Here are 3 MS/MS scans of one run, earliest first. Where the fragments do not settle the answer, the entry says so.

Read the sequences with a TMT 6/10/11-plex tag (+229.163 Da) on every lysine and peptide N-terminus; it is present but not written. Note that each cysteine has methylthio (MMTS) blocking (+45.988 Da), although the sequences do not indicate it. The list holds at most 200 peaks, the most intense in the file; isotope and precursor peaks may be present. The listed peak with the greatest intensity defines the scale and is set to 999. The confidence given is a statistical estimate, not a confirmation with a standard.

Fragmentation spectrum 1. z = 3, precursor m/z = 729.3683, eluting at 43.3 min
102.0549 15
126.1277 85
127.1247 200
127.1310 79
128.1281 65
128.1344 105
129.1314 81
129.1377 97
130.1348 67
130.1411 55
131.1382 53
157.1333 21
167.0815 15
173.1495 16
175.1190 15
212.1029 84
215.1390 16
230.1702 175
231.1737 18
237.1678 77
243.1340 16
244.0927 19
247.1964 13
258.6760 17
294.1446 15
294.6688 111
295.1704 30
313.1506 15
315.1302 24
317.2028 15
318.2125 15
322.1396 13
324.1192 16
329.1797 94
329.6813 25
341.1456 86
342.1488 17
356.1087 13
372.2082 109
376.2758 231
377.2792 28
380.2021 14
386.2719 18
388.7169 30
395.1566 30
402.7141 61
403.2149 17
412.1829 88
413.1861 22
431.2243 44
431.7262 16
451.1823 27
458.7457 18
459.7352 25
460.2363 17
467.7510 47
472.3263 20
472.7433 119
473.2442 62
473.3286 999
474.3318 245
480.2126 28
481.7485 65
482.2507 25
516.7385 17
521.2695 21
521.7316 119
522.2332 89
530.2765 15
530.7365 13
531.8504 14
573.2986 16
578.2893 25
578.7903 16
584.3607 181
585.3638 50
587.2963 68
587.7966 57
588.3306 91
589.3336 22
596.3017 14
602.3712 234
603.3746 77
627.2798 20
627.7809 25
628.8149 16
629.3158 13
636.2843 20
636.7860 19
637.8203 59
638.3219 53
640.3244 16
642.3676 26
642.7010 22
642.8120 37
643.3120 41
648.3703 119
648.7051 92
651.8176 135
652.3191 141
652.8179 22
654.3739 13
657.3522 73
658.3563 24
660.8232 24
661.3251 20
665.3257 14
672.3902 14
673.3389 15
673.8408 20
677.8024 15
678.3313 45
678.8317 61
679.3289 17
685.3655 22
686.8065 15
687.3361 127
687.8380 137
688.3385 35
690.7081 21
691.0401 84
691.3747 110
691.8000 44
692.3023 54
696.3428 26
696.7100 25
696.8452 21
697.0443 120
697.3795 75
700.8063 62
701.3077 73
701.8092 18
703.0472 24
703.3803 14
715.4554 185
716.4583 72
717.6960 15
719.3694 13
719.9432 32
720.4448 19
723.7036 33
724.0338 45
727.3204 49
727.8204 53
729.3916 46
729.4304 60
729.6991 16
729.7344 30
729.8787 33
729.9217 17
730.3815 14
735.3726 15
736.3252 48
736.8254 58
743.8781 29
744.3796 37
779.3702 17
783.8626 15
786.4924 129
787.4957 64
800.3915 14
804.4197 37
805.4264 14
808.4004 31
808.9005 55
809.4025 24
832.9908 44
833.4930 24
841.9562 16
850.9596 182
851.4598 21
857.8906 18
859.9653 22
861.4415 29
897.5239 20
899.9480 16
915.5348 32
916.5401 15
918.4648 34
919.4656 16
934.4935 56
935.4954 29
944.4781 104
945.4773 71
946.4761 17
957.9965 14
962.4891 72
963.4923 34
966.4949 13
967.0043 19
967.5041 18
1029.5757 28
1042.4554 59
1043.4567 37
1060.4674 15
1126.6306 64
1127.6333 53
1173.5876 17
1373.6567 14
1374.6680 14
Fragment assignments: 102.0549 is E immonium, 126.1277 is tag reporter, 127.1247 is tag reporter, 127.1310 is tag reporter, 128.1281 is tag reporter, 128.1344 is tag reporter, 129.1314 is tag reporter, 129.1377 is tag reporter, 130.1348 is tag reporter, 130.1411 is tag reporter, 131.1382 is tag reporter, 212.1029 is int(PN), 215.1390 is int(IE-CO), 230.1702 is tag ion, 231.1737 is tag ion 13C, 237.1678 is y2(2+), 243.1340 is int(IE), 244.0927 is int(NE), 294.6688 is b3(2+), 295.1704 is b3(2+) 13C, 313.1506 is int(TPN), 315.1302 is int(NEA), 329.1797 is b4-H3PO4(2+), 329.6813 is b4-H3PO4(2+) 13C, 341.1456 is int(PNE), 342.1488 is int(PNE) 13C, 376.2758 is y1, 377.2792 is y1 13C, 386.2719 is b1, 402.7141 is b5-H3PO4(2+), 403.2149 is b5-H3PO4(2+) 13C, 412.1829 is int(PNEA), 413.1861 is int(PNEA) 13C, 431.2243 is b6-H3PO4(2+), 431.7262 is b6-H3PO4(2+) 13C, 473.3286 is y2, 474.3318 is y2 13C, 480.2126 is b6(2+), 481.7485 is b7-H3PO4(2+), 482.2507 is b7-H3PO4(2+) 13C, 521.7316 is b7-H2O(2+), 522.2332 is b7-H2O(2+) 13C, 530.2765 is b8-H3PO4(2+), 530.7365 is b7(2+), 584.3607 is y3-H2O, 585.3638 is y3-H2O 13C, 587.2963 is b9-H3PO4(2+), 587.7966 is b9-H3PO4(2+) 13C, 588.3306 is b3, 589.3336 is b3 13C, 602.3712 is y3, 603.3746 is y3 13C, 627.2798 is b9-H2O(2+), 627.7809 is b9-H2O(2+) 13C, 636.2843 is b9(2+), 636.7860 is b9(2+) 13C, 651.8176 is b10-H3PO4(2+), 652.3191 is b10-H3PO4(2+) 13C, 652.8179 is b10-H3PO4(2+) 13C2, 657.3522 is b4-H3PO4, 658.3563 is b4-H3PO4 13C, 687.3361 is b11-H3PO4(2+), 687.8380 is b11-H3PO4(2+) 13C, 688.3385 is b11-H3PO4(2+) 13C2, 691.8000 is b10-H2O(2+), 692.3023 is b10-H2O(2+) 13C, 696.7100 is p-H3PO4(3+), 700.8063 is b10(2+), 701.3077 is b10(2+) 13C, 701.8092 is b10(2+) 13C2, 715.4554 is y4, 716.4583 is y4 13C, 727.3204 is b11-H2O(2+), 727.8204 is b11-H2O(2+) 13C, 736.3252 is b11(2+), 736.8254 is b11(2+) 13C, 743.8781 is b12-H3PO4(2+), 744.3796 is b12-H3PO4(2+) 13C, 783.8626 is b12-H2O(2+), 786.4924 is y5, 787.4957 is y5 13C, 804.4197 is b5-H3PO4, 805.4264 is b5-H3PO4 13C, 808.4004 is b13-H3PO4(2+), 808.9005 is b13-H3PO4(2+) 13C, 809.4025 is b13-H3PO4(2+) 13C2, 861.4415 is b6-H3PO4, 897.5239 is y6-H2O, 915.5348 is y6, 916.5401 is y6 13C, 962.4891 is b7-H3PO4, 963.4923 is b7-H3PO4 13C, 1029.5757 is y7, 1042.4554 is b7-H2O, 1043.4567 is b7-H2O 13C, 1060.4674 is b7, 1126.6306 is y8, 1127.6333 is y8 13C, 1173.5876 is b9-H3PO4, 1373.6567 is b11-H3PO4, 1374.6680 is b11-H3PO4 13C
Top hit: RSDS(ph)FGTPNEAIEPK
How sure: 98%
Other possibilities: nothing close
Formula: C86[13C]8H151N22[15N]2O33P
Error: +0.4 ppm
Measured neutral mass: 2185.083 Da
Residues whose order the peaks leave open: S2-D3, S4-G6

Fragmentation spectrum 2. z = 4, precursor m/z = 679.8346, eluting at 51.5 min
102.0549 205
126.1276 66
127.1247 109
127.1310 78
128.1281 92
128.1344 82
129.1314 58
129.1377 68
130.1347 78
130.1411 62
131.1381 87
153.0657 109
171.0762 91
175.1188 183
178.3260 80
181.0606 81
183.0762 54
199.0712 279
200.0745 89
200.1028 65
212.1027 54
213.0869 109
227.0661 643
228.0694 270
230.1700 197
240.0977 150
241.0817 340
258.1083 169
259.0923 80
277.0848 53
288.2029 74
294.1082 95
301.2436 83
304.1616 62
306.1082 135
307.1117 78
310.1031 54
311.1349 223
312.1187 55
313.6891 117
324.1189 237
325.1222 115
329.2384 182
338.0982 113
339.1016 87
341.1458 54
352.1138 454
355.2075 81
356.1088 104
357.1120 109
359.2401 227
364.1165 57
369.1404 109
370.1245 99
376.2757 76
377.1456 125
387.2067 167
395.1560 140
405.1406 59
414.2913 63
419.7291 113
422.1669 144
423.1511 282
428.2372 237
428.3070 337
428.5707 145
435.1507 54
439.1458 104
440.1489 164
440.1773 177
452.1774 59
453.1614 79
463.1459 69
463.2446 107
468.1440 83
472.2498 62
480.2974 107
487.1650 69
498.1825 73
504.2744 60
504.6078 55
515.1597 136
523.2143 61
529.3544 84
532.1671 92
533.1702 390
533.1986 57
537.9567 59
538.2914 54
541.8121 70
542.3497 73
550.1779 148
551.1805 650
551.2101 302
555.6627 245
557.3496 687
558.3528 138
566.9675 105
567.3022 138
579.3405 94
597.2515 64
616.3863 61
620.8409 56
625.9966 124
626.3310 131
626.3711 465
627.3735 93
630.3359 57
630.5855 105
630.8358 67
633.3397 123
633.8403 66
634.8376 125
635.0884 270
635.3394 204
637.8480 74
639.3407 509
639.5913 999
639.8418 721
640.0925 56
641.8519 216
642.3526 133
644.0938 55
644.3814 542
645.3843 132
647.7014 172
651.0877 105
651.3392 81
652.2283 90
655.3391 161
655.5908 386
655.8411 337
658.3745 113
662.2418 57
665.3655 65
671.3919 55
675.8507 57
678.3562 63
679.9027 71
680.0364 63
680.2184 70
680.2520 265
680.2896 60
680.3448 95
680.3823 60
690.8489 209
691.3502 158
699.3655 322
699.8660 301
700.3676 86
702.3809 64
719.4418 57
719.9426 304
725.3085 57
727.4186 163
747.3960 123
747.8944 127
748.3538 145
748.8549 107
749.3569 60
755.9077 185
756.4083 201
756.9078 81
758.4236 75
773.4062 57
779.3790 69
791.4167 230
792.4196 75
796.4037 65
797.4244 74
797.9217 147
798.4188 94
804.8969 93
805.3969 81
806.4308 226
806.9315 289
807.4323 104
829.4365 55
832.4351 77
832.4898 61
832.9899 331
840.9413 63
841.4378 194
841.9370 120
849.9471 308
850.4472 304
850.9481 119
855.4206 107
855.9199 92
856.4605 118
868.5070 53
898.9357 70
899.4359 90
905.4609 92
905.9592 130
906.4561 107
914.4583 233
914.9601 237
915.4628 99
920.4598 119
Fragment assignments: 102.0549 is E immonium, 126.1276 is tag reporter, 127.1247 is tag reporter, 127.1310 is tag reporter, 128.1281 is tag reporter, 128.1344 is tag reporter, 129.1314 is tag reporter, 129.1377 is tag reporter, 130.1347 is tag reporter, 130.1411 is tag reporter, 131.1381 is tag reporter, 175.1188 is y1, 230.1700 is tag ion, 288.2029 is y2, 301.2436 is a1, 329.2384 is b1, 359.2401 is y3, 364.1165 is int(ESM(ox)), 428.3070 is b2, 529.3544 is a3, 541.8121 is y9-H3PO4(2+), 557.3496 is b3, 558.3528 is b3 13C, 616.3863 is a4, 626.3711 is b4-H2O, 627.3735 is b4-H2O 13C, 641.8519 is y11-H3PO4(2+), 642.3526 is y11-H3PO4(2+) 13C, 644.3814 is b4, 645.3843 is b4 13C, 655.3391 is p-H3PO4(4+), 655.5908 is p-H3PO4(4+) 13C, 655.8411 is p-H3PO4(4+) 13C2, 699.3655 is y12-H3PO4(2+), 699.8660 is y12-H3PO4(2+) 13C, 700.3676 is y12-H3PO4(2+) 13C2, 727.4186 is b5-CH4SO, 748.3538 is y12(2+), 748.8549 is y12(2+) 13C, 749.3569 is y12(2+) 13C2, 755.9077 is y13-H3PO4(2+), 756.4083 is y13-H3PO4(2+) 13C, 756.9078 is y13-H3PO4(2+) 13C2, 773.4062 is b5-H2O, 791.4167 is b5, 792.4196 is b5 13C, 804.8969 is y13(2+), 805.3969 is y13(2+) 13C, 806.4308 is y14-H3PO4(2+), 806.9315 is y14-H3PO4(2+) 13C, 807.4323 is y14-H3PO4(2+) 13C2, 849.9471 is y15-H3PO4(2+), 850.4472 is y15-H3PO4(2+) 13C, 850.9481 is y15-H3PO4(2+) 13C2, 855.4206 is y14(2+), 855.9199 is y14(2+) 13C, 856.4605 is b6-CH4SO, 898.9357 is y15(2+), 899.4359 is y15(2+) 13C, 920.4598 is b6
Top hit: VVESM(ox)Q(deam)STLDAEIRS(ph)RNDAIR
How sure: 65%
Other possibilities: VVESM(ox)QSTLDAEIRS(ph)RNDAIR as its M+1 isotope (confidence 10%); VVESM(ox)QSTLDAEIRS(ph)RNDALR as its M+1 isotope (confidence 10%)
Measured neutral mass: 2715.309 Da

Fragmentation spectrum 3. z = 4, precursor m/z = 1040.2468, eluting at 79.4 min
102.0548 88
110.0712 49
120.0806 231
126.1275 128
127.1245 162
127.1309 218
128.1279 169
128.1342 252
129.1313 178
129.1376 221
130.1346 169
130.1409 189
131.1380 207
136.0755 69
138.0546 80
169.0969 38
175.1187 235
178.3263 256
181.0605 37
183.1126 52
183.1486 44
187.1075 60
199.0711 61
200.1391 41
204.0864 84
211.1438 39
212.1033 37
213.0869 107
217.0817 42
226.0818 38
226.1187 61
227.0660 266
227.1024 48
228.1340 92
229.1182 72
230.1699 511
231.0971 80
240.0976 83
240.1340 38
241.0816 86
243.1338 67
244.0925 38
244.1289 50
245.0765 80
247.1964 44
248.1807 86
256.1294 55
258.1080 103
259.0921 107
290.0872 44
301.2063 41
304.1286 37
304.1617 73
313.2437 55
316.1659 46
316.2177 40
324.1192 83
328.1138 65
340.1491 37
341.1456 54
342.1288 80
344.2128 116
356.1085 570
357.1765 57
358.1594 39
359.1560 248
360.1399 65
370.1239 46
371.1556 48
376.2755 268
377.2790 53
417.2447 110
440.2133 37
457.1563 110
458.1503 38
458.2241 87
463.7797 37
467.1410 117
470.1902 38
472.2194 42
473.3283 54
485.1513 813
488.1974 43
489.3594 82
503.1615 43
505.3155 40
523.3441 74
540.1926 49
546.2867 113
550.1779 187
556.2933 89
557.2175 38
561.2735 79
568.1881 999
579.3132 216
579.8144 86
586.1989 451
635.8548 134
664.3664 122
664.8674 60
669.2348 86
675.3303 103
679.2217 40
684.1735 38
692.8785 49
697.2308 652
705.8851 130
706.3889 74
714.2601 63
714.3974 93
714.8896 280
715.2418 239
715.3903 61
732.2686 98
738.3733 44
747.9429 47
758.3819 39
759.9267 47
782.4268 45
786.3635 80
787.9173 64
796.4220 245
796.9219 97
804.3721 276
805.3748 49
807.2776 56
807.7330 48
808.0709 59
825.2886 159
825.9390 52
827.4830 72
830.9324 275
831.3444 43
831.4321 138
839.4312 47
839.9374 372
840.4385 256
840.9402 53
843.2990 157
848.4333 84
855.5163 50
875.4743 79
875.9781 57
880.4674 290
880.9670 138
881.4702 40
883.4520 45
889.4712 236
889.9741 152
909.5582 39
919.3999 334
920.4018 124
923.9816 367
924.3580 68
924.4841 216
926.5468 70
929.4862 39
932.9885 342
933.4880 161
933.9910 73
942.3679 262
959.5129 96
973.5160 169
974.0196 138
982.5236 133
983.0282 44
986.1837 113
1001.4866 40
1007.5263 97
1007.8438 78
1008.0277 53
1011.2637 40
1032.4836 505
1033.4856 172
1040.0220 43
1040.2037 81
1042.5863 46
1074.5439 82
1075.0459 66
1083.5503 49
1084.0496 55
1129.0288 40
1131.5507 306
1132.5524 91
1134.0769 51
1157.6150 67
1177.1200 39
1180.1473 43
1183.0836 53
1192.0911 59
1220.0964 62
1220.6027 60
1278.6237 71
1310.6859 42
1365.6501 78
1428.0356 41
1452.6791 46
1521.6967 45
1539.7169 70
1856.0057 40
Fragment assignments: 102.0548 is E immonium, 120.0806 is F immonium, 126.1275 is tag reporter, 127.1245 is tag reporter, 127.1309 is tag reporter, 128.1279 is tag reporter, 128.1342 is tag reporter, 129.1313 is tag reporter, 129.1376 is tag reporter, 130.1346 is tag reporter, 130.1409 is tag reporter, 131.1380 is tag reporter, 136.0755 is Y immonium, 175.1187 is y1, 226.1187 is int(GVS-H2O), 230.1699 is tag ion, 244.1289 is int(GVS), 304.1617 is y2, 316.2177 is a1, 340.1491 is int(EDL-H2O), 344.2128 is b1, 358.1594 is int(EDL), 359.1560 is int(DGVS), 417.2447 is y3, 503.1615 is int(DEEE), 546.2867 is y4, 556.2933 is b3, 579.3132 is b6(2+), 579.8144 is b6(2+) 13C, 635.8548 is b7(2+), 664.3664 is b8(2+), 664.8674 is b8(2+) 13C, 675.3303 is y5, 705.8851 is b9-H2O(2+), 706.3889 is b9-H2O(2+) 13C, 714.8896 is b9(2+), 715.3903 is b9(2+) 13C, 786.3635 is y6-H2O, 796.4220 is b10(2+), 796.9219 is b10(2+) 13C, 804.3721 is y6, 805.3748 is y6 13C, 830.9324 is b11-H2O(2+), 831.4321 is b11-H2O(2+) 13C, 839.9374 is b11(2+), 840.4385 is b11(2+) 13C, 840.9402 is b11(2+) 13C2, 880.4674 is b12-H2O(2+), 880.9670 is b12-H2O(2+) 13C, 881.4702 is b12-H2O(2+) 13C2, 889.4712 is b12(2+), 889.9741 is b12(2+) 13C, 919.3999 is y7, 920.4018 is y7 13C, 923.9816 is b13-H2O(2+), 924.4841 is b13-H2O(2+) 13C, 932.9885 is b13(2+), 933.4880 is b13(2+) 13C, 933.9910 is b13(2+) 13C2, 973.5160 is b14-H2O(2+), 974.0196 is b14-H2O(2+) 13C, 982.5236 is b14(2+), 983.0282 is b14(2+) 13C, 1032.4836 is y8, 1033.4856 is y8 13C, 1042.5863 is b5, 1074.5439 is b16-H3PO4(2+), 1075.0459 is b16-H3PO4(2+) 13C, 1131.5507 is y9, 1132.5524 is y9 13C, 1157.6150 is b6, 1278.6237 is y10, 1365.6501 is y11, 1452.6791 is y12, 1521.6967 is y13-H2O, 1539.7169 is y13
Top hit: NPDKEDLGTYSVSVS(ph)DTDGVSSSFVLDEEELER as its M+1 isotope
How sure: 30%
Other possibilities: NPDKEDLGTYSVS(ph)VSDTDGVSSSFVLDEEELER as its M+1 isotope (confidence 20%); NPDKEDLGTYS(ph)VSVSDTDGVSSSFVLDEEELER as its M+1 isotope (confidence 15%); NPDKEDLGTYSVSVSDTDGVSS(ph)SFVLDEEELER as its M+1 isotope (confidence 10%)
The site of the modification is ambiguous.
Measured neutral mass: 4156.958 Da (M+1 peak)

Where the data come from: Sample organism: Mus musculus. Sample conditions: strain: C57BL/6J; material: quadriceps muscle; extract: TiO2 phosphopeptide enrichment (acetyl-lysine flow-through); sex: male; mixed groups: young, aged, aged + Corylin, pooled reference. Peptides were produced with trypsin as the protease. Acquisition was done on Orbitrap Fusion Lumos.